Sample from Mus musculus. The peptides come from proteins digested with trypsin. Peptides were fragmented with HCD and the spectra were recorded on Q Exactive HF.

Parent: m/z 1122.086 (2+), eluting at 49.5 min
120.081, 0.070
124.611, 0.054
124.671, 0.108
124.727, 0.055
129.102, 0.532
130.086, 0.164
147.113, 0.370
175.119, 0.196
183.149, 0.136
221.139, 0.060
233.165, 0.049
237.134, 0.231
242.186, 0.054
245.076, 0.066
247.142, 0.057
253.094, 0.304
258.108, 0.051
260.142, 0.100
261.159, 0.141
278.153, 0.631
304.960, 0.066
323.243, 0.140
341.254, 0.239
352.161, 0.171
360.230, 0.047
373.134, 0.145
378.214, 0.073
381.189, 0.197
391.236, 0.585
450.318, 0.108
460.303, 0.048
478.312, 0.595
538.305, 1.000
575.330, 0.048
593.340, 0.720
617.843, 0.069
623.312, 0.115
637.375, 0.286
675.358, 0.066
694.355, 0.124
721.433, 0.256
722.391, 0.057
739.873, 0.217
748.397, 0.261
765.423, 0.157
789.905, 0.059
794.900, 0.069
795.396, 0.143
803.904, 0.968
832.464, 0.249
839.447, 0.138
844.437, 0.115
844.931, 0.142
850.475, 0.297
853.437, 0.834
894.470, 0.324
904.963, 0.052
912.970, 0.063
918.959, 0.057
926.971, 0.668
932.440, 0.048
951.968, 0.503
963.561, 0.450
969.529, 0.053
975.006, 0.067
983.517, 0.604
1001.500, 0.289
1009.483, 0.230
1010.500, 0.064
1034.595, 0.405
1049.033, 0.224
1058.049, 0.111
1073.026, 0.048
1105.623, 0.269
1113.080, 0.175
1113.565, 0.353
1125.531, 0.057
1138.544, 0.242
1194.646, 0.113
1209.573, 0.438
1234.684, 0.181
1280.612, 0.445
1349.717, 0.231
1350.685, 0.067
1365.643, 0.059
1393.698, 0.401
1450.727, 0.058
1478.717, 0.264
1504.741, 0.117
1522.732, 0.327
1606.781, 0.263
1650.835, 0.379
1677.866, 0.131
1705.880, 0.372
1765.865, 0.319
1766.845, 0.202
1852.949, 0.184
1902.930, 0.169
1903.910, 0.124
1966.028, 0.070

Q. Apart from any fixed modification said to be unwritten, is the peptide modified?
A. Negative.

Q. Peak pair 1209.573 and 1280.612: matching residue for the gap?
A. The distance between the peaks is 71.039, which fits the residue mass of alanine (A), 71.037.

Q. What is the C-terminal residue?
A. K, lysine.

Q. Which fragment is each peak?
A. 120.081: immonium F | 129.102: y1-H2O+ | 130.086: y1-NH3+ | 147.113: y1+ | 233.165: internal-FL-CO | 237.134: internal-VH | 242.186: b2+ | 245.076: internal-ED | 247.142: internal-VF | 253.094: internal-HD | 258.108: internal-EQ | 260.142: y2-H2O+ | 261.159: internal-FL | 278.153: y2+ | 323.243: b3-H2O+ | 341.254: b3+ | 352.161: internal-VHD | 373.134: internal-DEQ | 381.189: internal-HDK | 391.236: y3+ | 450.318: a4+ | 460.303: b4-H2O+ | 478.312: b4+ | 538.305: y4+ | 575.330: b5-H2O+ | 593.340: b5+ | 617.843: b11++ | 637.375: y5+ | 675.358: b12++ | 721.433: b6+ | 739.873: b13++ | 748.397: y6-NH3+ | 765.423: y6+ | 794.900: b14-H2O++ | 795.396: b14-NH3++ | 803.904: b14++ | 832.464: b7-H2O+ | 844.437: b15-H2O++ | 844.931: b15-NH3++ | 850.475: b7+ | 853.437: b15++ | 894.470: y7+ | 926.971: b16++ | 951.968: y16++ | 963.561: b8+ | 975.006: b17-NH3++ | 983.517: b17++ | 1001.500: y17++ | 1034.595: b9+ | 1049.033: b18++ | 1058.049: y18++ | 1105.623: b10+ | 1113.080: parent-H2O++ | 1113.565: parent-NH3++ | 1138.544: y9+ | 1209.573: y10+ | 1234.684: b11+ | 1280.612: y11+ | 1349.717: b12+ | 1393.698: y12+ | 1504.741: y13-H2O+ | 1522.732: y13+ | 1606.781: b14+ | 1650.835: y14+ | 1677.866: a15+ | 1705.880: b15+ | 1765.865: y15+ | 1852.949: b16+ | 1902.930: y16+ | 1966.028: b17+

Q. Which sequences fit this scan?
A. {"KLVHDKELAAEDEQVFLMK": 0.99}

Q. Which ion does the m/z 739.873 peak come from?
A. The peak at m/z 739.873 is the ion b13++, which here means the first 13 residues (KLVHDKELAAEDE), charge 2+.